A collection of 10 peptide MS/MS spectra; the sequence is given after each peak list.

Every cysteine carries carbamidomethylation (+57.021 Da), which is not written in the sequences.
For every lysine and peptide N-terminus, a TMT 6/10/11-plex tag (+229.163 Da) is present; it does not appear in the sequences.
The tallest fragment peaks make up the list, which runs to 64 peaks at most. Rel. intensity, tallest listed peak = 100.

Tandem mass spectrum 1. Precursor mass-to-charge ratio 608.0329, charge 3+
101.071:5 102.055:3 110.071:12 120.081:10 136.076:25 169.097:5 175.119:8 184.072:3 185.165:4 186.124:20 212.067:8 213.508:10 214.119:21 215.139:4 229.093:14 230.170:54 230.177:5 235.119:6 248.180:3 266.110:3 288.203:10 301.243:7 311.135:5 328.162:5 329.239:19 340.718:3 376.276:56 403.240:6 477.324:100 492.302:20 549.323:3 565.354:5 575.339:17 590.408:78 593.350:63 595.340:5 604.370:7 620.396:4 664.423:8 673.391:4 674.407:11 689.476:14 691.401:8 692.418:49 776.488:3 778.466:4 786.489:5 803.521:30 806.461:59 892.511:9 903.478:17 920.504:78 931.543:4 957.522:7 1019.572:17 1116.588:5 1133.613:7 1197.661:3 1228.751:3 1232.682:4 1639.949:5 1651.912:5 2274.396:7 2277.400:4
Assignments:
477.32 y2
920.50 b6
590.41 y3
593.35 b3
806.46 b5
376.28 y1
230.17 cleaved tag
692.42 b4
803.52 y5
136.08 immonium Y
214.12 internal VN
186.12 internal VN-CO
492.30 b2
329.24 b1
903.48 b6-NH3
575.34 b3-H2O
1019.57 b7
229.09 internal NN
689.48 y4
674.41 b4-H2O
892.51 a6
664.42 a4
301.24 a1
1133.61 b8
1116.59 b8-NH3
328.16 internal VNN
565.35 a3
786.49 y5-NH3
778.47 a5
215.14 internal IT
1232.68 b9
Putative peptide: VYTVNNVNVITK
Certainty: confident
Bond coverage: 11 of 11
Order not fixed by the main ion series: none

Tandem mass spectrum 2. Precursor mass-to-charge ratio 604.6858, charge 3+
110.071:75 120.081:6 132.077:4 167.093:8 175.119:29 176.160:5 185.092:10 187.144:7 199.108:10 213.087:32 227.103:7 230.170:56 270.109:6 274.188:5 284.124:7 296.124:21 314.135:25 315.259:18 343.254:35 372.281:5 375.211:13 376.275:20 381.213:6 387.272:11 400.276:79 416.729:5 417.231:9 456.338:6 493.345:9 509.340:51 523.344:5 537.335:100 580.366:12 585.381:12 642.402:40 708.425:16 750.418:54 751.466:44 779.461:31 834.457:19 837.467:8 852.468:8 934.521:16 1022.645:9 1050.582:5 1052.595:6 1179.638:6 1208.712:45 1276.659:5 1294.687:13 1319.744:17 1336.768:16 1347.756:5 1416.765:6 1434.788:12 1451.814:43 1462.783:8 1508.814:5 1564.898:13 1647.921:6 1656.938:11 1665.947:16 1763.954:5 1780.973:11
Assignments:
110.07 immonium H
230.17 cleaved tag
751.47 a5
642.40 b4
343.25 b1
779.46 b5
376.28 y1
315.26 a1
708.43 y5
934.52 y7
580.37 y3
585.38 b3
837.47 y6
284.12 internal PEG
120.08 immonium F
456.34 b2
523.34 y2
Putative peptide: LLEGHVPEGAGFK
Certainty: confident
Bond coverage: 11 of 12
Order not fixed by the main ion series: G9-A10

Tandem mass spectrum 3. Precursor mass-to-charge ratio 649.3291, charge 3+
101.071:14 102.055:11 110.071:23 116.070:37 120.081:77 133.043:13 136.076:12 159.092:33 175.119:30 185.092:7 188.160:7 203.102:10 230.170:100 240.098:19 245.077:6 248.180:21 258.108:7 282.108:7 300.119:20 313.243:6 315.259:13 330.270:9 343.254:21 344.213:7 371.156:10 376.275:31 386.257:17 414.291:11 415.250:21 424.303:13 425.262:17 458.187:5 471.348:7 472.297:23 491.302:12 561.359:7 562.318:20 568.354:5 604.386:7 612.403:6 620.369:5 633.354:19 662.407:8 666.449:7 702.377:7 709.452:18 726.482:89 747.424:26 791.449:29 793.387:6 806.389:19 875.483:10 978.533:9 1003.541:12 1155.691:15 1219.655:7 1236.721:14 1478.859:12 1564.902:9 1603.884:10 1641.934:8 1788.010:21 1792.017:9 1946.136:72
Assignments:
230.17 cleaved tag
120.08 immonium F
116.07 y1
747.42 b4
472.30 b2
343.25 b1
300.12 internal PSD
240.10 internal GEA-H2O
101.07 immonium Q
315.26 a1
1003.54 b6
102.06 immonium E
203.10 y2
371.16 y4-H2O
875.48 b5
258.11 internal GEA
282.11 internal PSD-H2O
185.09 y2-H2O
458.19 y5-H2O
Putative peptide: LEFQQQLGEAPSDASP
Certainty: fairly confident
Bond coverage: 7 of 15
Order not fixed by the main ion series: F3-Q4, L7-A14

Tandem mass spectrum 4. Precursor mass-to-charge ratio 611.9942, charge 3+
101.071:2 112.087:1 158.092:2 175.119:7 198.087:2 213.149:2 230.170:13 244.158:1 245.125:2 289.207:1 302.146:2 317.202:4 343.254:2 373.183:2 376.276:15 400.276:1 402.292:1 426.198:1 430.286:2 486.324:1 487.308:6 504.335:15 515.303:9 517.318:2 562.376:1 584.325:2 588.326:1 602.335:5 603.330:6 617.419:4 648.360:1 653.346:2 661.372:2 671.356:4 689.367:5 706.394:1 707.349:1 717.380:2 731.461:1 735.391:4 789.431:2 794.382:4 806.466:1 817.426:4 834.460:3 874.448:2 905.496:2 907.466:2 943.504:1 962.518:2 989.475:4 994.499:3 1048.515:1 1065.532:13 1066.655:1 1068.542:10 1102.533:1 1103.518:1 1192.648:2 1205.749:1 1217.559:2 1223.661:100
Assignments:
376.28 y1
504.34 y2
230.17 cleaved tag
515.30 b3
487.31 a3
689.37 b5
602.34 b4
617.42 y3
671.36 b5-H2O
989.48 b8
817.43 b6
343.25 b1
1217.56 b10
661.37 a5
101.07 immonium Q
584.33 b4-H2O
789.43 a6
874.45 b7
486.32 y2-H2O
943.50 y6-NH3
1103.52 b9
731.46 y4
400.28 b2
244.16 y2-NH3(2+)
Putative peptide: IGDSSQGDNNLQK
Certainty: confident
Bond coverage: 12 of 12
Order not fixed by the main ion series: none

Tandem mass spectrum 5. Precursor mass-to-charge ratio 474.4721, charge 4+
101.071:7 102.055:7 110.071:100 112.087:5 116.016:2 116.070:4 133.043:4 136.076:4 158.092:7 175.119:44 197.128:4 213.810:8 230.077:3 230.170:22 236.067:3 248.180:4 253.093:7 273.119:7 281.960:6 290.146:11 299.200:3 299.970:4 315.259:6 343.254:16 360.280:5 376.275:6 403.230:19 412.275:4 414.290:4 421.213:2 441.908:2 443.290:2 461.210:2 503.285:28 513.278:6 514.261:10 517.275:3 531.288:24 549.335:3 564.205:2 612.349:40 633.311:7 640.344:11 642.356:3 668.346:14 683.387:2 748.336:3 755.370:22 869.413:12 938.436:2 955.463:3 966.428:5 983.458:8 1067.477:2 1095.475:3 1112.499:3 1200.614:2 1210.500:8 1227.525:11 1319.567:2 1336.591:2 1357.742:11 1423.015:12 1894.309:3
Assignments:
110.07 immonium H
175.12 y1
612.35 a3
503.29 b2
531.29 y4
230.17 cleaved tag
755.37 b4
403.23 y3
343.25 b1
668.35 y5
869.41 b5
290.15 y2
1227.53 b8
640.34 b3
514.26 y4-NH3
983.46 b6
1210.50 b8-NH3
158.09 y1-NH3
101.07 immonium Q
273.12 y2-NH3
253.09 internal HD
102.06 immonium E
513.28 y4-H2O
315.26 a1
966.43 b6-NH3
112.09 immonium R-NH3
133.04 immonium C(cam)
1112.50 b7
230.08 internal DN
955.46 a6
1095.48 b7-NH3
Putative peptide: LCHDNNEDHQLDR
Certainty: confident
Bond coverage: 12 of 12
Order not fixed by the main ion series: none

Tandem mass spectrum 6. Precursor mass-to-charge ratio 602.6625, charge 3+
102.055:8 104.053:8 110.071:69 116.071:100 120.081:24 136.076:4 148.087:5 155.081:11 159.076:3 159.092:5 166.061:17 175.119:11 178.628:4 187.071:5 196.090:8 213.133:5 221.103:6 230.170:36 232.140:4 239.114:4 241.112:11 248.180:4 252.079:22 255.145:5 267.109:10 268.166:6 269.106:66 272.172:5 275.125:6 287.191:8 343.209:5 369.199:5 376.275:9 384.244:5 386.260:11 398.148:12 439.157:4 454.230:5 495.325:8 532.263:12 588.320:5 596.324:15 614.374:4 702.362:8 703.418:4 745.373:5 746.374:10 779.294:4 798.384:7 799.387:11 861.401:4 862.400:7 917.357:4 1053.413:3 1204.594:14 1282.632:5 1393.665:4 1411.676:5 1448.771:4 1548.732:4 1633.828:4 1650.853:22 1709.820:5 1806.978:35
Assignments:
230.17 cleaved tag
175.12 y1
102.06 immonium E
702.36 b4
104.05 immonium M
272.17 y2
255.15 y2-NH3
159.09 immonium W
588.32 b3
Putative peptide: ETQNMAWSKPR
Certainty: fairly confident
Bond coverage: 4 of 10
Order not fixed by the main ion series: E1-Q3, M5-K9

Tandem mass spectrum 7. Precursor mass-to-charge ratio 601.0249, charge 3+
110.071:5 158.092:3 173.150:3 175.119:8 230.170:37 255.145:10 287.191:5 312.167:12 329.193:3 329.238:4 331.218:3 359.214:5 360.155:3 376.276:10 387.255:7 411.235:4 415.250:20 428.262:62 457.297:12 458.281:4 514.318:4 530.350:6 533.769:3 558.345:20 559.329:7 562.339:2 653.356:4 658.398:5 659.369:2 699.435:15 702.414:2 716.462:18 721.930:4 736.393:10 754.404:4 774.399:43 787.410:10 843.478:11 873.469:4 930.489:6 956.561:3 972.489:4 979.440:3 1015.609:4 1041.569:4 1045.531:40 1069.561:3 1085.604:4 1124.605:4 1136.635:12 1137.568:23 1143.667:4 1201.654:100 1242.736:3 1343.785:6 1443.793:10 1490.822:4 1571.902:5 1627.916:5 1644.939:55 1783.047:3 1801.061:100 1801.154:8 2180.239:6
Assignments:
1801.06 parent
230.17 cleaved tag
716.46 y4
699.44 y4-NH3
843.48 b6
376.28 y1
559.33 b3
1343.79 y10
359.21 b1
658.40 b4
1085.60 b8
458.28 b2
1015.61 y7
721.93 y11(2+)
1143.67 y8
1242.74 y9
331.22 a1
956.56 b7
Putative peptide: EVTVQGLEPSRK
Certainty: fairly confident
Bond coverage: 9 of 11
Order not fixed by the main ion series: P9-R11

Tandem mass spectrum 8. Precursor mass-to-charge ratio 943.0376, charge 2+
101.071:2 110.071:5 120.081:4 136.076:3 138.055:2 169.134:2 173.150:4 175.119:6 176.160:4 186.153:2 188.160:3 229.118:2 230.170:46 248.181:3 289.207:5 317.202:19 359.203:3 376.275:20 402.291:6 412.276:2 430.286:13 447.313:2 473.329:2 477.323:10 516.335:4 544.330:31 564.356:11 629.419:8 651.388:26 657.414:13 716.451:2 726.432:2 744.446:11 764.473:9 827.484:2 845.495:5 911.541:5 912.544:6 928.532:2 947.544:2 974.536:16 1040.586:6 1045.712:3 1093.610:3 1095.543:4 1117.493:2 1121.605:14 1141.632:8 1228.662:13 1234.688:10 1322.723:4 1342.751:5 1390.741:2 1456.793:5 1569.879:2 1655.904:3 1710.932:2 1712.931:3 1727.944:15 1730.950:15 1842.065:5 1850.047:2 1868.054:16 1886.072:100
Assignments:
230.17 cleaved tag
544.33 b3
651.39 y4
376.28 y1
317.20 b1
974.54 b7
1121.61 b8
657.41 b4
1228.66 y9
430.29 b2
564.36 y3
744.45 b5
1234.69 b9
477.32 y2
764.47 y5
629.42 a4
1141.63 y8
1040.59 y7
912.54 y6+i
402.29 a2
289.21 a1
911.54 y6
845.50 b6
120.08 immonium F
516.34 a3
1093.61 a8
726.43 b5-H2O
716.45 a5
412.28 b2-H2O
827.48 b6-H2O
1390.74 b11-H2O
Putative peptide: SLNLSTEFISSTK
Certainty: confident
Bond coverage: 12 of 12
Order not fixed by the main ion series: none

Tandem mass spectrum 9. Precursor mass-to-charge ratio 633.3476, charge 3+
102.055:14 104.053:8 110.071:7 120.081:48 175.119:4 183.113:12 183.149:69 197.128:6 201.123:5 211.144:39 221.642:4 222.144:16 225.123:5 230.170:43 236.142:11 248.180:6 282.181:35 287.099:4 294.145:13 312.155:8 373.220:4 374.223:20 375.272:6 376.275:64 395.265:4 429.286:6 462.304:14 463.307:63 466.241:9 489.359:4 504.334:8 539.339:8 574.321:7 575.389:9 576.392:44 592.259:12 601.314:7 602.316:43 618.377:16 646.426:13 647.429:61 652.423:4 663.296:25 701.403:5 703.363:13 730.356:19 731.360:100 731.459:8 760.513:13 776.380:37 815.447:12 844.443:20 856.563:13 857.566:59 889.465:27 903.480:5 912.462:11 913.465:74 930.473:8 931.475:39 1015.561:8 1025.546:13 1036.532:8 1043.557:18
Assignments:
376.28 y1
120.08 immonium F
230.17 cleaved tag
776.38 b5
889.47 b6
663.30 b4
618.38 y3
592.26 b3
504.33 y2
1036.53 b7
731.46 y4
104.05 immonium M
Putative peptide: SCDALLFMLNQK
Certainty: confident
Bond coverage: 9 of 11
Order not fixed by the main ion series: S1-D3

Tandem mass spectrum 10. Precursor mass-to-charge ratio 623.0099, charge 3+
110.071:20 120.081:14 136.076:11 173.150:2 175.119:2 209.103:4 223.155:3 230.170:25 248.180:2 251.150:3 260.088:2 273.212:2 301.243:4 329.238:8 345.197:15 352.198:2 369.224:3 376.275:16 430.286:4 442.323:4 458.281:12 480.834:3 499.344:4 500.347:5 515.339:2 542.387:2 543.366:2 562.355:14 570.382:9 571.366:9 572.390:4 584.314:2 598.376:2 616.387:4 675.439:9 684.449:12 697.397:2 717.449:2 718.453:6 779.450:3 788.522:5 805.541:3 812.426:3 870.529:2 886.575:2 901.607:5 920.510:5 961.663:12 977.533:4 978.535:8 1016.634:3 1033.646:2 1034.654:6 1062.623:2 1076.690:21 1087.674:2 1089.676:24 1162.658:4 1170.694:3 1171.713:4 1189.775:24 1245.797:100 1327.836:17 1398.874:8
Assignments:
230.17 cleaved tag
136.08 immonium Y
616.39 b4
779.45 b5
812.43 y7
369.22 y3
598.38 b4-H2O
352.20 y3-NH3
175.12 y1
584.31 y5
515.34 b3
697.40 y6
Putative peptide: TALTYYLDITNPPR
Certainty: fairly confident
Bond coverage: 8 of 13
Order not fixed by the main ion series: T1-L3, Y6-L7, T10-N11

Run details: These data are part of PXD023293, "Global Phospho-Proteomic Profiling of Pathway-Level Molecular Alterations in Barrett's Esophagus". Origin (species): Homo sapiens. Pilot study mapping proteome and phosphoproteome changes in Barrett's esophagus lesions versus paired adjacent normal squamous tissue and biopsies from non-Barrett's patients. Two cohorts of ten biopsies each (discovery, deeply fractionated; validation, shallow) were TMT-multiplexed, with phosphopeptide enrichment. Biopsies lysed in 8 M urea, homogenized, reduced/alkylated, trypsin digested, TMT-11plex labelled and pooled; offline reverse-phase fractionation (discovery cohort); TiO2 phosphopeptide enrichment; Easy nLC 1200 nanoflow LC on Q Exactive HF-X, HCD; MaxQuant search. Proteolysis: trypsin. Acquisition instrument: Q Exactive HF-X. These are deconvoluted peaks, so an ion of higher charge, the precursor included, can appear at its 1+ m/z.